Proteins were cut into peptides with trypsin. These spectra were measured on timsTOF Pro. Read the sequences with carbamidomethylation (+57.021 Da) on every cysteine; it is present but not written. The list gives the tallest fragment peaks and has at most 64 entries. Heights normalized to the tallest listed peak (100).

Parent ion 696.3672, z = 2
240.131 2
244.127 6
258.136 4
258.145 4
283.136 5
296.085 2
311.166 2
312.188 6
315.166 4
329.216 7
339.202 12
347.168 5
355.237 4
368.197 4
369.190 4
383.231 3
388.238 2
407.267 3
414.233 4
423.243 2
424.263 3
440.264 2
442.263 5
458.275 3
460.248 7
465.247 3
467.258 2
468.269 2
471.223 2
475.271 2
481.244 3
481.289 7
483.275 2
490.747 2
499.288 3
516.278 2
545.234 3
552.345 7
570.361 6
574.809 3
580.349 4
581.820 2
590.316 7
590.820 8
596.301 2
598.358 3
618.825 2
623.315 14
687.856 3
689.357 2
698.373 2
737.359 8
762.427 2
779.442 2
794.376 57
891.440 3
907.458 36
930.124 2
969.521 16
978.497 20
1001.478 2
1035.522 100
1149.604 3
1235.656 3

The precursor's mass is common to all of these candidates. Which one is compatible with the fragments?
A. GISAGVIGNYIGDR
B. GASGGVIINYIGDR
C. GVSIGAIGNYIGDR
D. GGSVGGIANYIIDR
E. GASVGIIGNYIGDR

C

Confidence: 99%
Assignments: 244.13 is b3; 258.15 is SIG internal; 339.20 is b4-H2O; 347.17 is y3; 355.24 is IGAI internal; 414.23 is b5; 460.25 is y4; 467.26 is b6-H2O; 481.24 is y9-NH3 2+; 570.36 is a7; 574.81 is y11 2+; 580.35 is b7-H2O; 598.36 is b7; 623.32 is y5; 687.86 is precursor-NH3 2+; 737.36 is y6; 794.38 is y7; 907.46 is y8; 978.50 is y9; 1035.52 is y10; 1235.66 is y12